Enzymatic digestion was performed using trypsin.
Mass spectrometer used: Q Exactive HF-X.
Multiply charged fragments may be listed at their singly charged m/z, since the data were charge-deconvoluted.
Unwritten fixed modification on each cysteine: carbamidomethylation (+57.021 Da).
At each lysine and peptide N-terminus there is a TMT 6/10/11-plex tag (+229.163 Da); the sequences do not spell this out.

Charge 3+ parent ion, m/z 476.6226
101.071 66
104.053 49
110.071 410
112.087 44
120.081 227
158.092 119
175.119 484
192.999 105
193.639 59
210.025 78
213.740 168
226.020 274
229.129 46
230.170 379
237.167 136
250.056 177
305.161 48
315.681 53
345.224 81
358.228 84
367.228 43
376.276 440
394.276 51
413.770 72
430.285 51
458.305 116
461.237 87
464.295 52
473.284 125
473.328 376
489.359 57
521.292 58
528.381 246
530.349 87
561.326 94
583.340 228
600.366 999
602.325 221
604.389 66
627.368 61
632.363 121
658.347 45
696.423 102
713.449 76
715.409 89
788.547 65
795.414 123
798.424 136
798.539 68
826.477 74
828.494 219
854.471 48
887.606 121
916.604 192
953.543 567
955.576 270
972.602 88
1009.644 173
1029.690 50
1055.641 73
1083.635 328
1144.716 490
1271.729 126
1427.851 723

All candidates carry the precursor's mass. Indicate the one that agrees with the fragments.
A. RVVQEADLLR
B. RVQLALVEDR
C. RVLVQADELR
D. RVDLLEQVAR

RVDLLEQVAR, candidate D.

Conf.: 99%
What each peak is:
600.366  b3
1427.851  parent
175.119  y1
230.170  tag ion
1083.635  b7
955.576  b6
583.340  b3-NH3
602.325  y5
828.494  y7
473.284  y4
158.092  y1-NH3
696.423  b4-NH3
715.409  y6
345.224  y3
713.449  b4
1055.641  a7
413.770  b5 2+
101.071  immonium Q
627.368  b9 2+
193.639  b1 2+
229.129  y2-NH3
112.087  immonium R-NH3